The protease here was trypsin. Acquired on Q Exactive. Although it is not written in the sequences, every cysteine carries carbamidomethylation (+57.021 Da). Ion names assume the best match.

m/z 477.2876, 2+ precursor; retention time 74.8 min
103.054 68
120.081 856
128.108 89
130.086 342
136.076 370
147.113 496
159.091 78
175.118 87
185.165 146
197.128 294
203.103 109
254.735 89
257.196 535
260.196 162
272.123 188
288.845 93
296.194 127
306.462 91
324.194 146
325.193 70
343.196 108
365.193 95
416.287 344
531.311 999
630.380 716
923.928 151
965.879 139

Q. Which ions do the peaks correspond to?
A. y5+ 531.311, y6+ 630.380, y1+ 147.113, y4+ 416.287, y1-NH3+ 130.086, a2+ 197.128, int(VDG) 272.123, y2+ 260.196, b3+ 324.194, a3+ 296.194

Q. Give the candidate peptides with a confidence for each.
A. (pyro)-QLVVDGVIK
Estimated confidence: very high